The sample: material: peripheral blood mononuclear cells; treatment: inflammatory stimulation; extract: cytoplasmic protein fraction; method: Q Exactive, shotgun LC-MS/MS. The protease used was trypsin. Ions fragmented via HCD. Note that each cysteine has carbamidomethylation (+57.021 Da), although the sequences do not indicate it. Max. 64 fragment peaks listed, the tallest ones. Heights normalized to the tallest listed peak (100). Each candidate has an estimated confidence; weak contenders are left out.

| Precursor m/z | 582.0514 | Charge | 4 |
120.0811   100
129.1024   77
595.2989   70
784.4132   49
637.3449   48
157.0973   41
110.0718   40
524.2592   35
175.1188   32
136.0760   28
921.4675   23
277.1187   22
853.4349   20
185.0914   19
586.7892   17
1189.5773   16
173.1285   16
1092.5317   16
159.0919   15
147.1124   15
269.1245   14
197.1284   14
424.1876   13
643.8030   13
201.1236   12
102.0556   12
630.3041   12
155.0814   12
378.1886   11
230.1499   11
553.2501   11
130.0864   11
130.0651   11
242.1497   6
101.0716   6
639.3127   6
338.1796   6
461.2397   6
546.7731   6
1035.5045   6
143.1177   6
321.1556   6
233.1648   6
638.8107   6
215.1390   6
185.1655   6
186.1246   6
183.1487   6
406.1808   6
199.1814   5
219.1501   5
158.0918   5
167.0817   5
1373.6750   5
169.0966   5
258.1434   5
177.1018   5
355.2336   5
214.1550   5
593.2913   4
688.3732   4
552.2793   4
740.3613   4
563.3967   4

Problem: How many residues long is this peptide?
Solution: Length: 19 residues.

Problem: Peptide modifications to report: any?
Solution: No, none to report.

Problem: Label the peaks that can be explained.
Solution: 175.1188 is y1 +R | 338.1796 is y2 +Y | 524.2592 is y3 +W | 637.3449 is y4 +I | 784.4132 is y5 +F | 921.4675 is y6 +H | 461.2397 is y6^2 | 1035.5045 is y7 +N | 1092.5317 is y8 +G | 546.7731 is y8^2 | 1189.5773 is y9 +P | 595.2989 is y9^2 | 638.8107 is y10^2 +S | 1373.6750 is y11 +P | 201.1236 is b2 +IS | 853.4349 is b7 | 158.0918 is y1-17 | 321.1556 is y2-17 | 586.7892 is y9-17^2 | 630.3041 is y10-17^2 | 688.3732 is b6-18 | 173.1285 is a2 | 155.0814 is internal PG | 157.0973 is internal PS-28 | 167.0817 is internal PS-18 | 185.0914 is internal PS | 197.1284 is internal VP | 230.1499 is internal TK | 269.1245 is internal PGN | 277.1187 is internal FE | 406.1808 is internal PGNH | 424.1876 is internal FEF | 552.2793 is internal KFEF | 553.2501 is internal PGNHF | 102.0556 is Imm-E | 110.0718 is Imm-H | 120.0811 is Imm-F | 136.0760 is Imm-Y | 159.0919 is Imm-W | 639.3127 is y10^2 isotope

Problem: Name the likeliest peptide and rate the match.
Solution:
- ISTKFEFVPSPGNHFIWYR 99%

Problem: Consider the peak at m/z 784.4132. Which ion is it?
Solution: The peak at m/z 784.4132 is the ion y5, which here means the last 5 residues (FIWYR), charge 1+.

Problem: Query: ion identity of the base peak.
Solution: The peak at m/z 120.0811 belongs to Imm-F, i.e. the immonium ion of phenylalanine.

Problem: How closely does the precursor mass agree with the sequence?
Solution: m/z calculated: 582.0508. Resulting error: +1.0 ppm.

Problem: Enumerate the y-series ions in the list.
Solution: y1, y2, y3, y4, y5, y6, y7, y8, y9, y10 and y11.